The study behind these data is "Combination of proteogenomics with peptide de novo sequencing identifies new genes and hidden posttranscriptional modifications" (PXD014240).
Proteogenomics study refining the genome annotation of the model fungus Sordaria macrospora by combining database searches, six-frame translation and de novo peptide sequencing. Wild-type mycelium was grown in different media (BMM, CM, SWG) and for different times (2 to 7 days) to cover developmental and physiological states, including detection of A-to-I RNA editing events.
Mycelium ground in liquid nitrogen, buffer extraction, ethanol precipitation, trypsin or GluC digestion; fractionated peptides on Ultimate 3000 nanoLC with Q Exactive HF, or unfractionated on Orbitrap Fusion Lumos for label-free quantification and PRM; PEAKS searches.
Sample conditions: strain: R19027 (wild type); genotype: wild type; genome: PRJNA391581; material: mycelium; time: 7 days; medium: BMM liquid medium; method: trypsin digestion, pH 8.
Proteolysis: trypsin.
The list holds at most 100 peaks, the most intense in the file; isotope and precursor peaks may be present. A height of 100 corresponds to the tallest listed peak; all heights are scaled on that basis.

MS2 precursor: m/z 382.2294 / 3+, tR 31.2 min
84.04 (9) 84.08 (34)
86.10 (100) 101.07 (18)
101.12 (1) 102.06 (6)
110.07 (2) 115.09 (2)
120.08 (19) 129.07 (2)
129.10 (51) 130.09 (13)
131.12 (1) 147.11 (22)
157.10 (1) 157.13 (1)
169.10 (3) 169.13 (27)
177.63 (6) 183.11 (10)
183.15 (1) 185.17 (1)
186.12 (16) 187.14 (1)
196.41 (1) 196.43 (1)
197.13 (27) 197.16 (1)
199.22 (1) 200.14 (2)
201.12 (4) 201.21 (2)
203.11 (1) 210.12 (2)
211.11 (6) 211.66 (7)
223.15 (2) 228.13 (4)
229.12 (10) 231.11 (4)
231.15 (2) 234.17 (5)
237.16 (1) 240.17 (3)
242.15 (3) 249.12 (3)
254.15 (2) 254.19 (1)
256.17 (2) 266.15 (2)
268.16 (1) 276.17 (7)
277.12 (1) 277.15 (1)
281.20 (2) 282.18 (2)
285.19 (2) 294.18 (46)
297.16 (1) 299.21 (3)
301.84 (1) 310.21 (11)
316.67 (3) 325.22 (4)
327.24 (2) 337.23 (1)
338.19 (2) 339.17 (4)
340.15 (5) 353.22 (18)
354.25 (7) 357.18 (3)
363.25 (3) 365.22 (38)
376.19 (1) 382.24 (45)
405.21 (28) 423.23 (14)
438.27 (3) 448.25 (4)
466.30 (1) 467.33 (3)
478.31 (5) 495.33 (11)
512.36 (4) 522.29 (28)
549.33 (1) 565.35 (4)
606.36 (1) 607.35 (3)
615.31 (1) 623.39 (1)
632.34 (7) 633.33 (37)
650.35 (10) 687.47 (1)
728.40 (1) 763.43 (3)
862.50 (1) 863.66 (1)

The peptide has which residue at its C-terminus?
Lysine (K).

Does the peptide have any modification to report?
Nope.

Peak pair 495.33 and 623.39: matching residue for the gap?
The match is glutamine (Q): gap 128.06, residue mass 128.06.

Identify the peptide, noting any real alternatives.
GKPVIQVEFK
Estimated probability: 99%
Alternative assignments: none in contention

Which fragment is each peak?
86.10 (immonium L/I); 129.10 (y1-H2O); 294.18 (y2); 365.22 (b4-NH3); 633.33 (y5-NH3); 84.08 (immonium K-NH3); 522.29 (y4); 405.21 (y3-H2O); 169.13 (int. PV-CO); 197.13 (int. PV); 147.11 (y1); 120.08 (immonium F); 353.22 (b7-NH3++); 101.07 (immonium Q); 186.12 (b2); 423.23 (y3); 130.09 (y1-NH3); 495.33 (b5); 310.21 (int. PVI); 650.35 (y5); 183.11 (b4-NH3++); 229.12 (int. VE); 276.17 (y2-H2O); 632.34 (y5-H2O); 102.06 (immonium E); 211.11 (int. VE-H2O); 478.31 (b5-NH3); 325.22 (int. KPV); 201.12 (int. VE-CO); 339.17 (int. QVE-H2O); 228.13 (int. QV); 357.18 (int. QVE); 242.15 (int. IQ); 249.12 (int. EF-CO); 467.33 (a5); 169.10 (b2-NH3); 763.43 (y6); 316.67 (y5-H2O++); 438.27 (int. PVIQ); 200.14 (int. QV-CO); 266.15 (b3-NH3); 277.15 (y2-NH3); 277.12 (int. EF); 623.39 (b6); 606.36 (b6-NH3); 862.50 (y7); 376.19 (int. VEF); 203.11 (y3-H2O++)

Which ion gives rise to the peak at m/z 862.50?
Ion y7 is the peak at m/z 862.50: the last 7 residues (VIQVEFK), charge 1+.

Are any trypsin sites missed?
There are none.

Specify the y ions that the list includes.
y1, y2, y3, y4, y5, y6 and y7.